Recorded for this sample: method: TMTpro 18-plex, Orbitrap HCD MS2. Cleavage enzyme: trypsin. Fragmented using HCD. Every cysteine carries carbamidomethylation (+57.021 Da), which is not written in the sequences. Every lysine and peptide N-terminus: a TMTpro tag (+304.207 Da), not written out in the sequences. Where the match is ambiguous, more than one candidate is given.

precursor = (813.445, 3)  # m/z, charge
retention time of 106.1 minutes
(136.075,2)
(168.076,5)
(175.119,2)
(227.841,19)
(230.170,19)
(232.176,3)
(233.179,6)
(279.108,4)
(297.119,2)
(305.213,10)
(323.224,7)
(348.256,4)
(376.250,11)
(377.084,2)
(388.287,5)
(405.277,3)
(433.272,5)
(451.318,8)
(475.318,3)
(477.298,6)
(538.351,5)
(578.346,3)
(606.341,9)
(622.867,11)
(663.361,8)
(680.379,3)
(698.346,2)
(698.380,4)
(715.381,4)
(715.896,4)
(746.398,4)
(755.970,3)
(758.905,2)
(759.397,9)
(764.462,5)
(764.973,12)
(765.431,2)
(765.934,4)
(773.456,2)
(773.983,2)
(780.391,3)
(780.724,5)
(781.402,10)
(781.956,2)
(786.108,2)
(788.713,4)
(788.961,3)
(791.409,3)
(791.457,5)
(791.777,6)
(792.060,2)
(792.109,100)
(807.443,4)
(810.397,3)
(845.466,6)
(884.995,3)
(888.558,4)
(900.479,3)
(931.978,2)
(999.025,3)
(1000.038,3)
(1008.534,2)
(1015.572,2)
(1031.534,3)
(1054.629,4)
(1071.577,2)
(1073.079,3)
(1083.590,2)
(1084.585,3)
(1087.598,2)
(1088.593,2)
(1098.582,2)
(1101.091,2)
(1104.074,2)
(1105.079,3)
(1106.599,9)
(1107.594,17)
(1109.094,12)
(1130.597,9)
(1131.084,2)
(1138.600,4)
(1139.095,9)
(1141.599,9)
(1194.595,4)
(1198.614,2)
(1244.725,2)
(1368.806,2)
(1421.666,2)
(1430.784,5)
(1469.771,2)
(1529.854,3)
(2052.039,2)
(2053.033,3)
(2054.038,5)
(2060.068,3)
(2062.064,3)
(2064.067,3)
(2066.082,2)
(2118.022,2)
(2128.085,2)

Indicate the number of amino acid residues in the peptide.
14 residues.

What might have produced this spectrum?
1) ATEGM[+15.9949]VVADKNCSK: confident

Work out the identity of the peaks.
305.21	cleaved tag
348.26	a1
376.25	b1
451.32	y1
477.30	b2
538.35	y2
578.35	a3
606.34	b3
622.87	y5^2
663.36	b4
680.38	y6^2
698.38	y3
715.90	y7^2
746.40	b5-64
765.43	y8^2
792.11	precursor-64^3
807.44	precursor-18^3
810.40	b5
845.47	b6-64
1008.53	b7
1015.57	b8-64
1130.60	b9-64
1194.60	b9
1244.73	y5
1430.78	y7
1529.85	y8